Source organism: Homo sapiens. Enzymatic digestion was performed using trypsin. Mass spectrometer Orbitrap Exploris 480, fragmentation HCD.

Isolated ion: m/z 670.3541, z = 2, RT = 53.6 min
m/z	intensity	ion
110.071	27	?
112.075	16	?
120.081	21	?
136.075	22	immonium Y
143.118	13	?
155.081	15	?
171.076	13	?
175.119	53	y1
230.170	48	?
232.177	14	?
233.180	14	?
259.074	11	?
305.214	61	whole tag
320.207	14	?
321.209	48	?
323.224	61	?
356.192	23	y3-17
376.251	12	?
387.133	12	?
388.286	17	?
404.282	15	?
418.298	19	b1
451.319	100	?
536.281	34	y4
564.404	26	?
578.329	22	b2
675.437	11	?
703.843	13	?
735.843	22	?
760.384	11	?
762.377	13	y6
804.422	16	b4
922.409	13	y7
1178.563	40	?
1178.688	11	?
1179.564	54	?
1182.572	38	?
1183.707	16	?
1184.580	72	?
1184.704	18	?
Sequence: [TMTpro]-LC[Carbamidomethyl]PEYPTR (prob. 0.95)
Calculated mass: 1338.6927 Da | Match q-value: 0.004 | Protein match: P2X purinoceptor 7 (P2RX7, Q99572) | Position in protein: 118-125 | Taxon: Homo sapiens | Stretches of unproven order: P3-E4, Y5-T7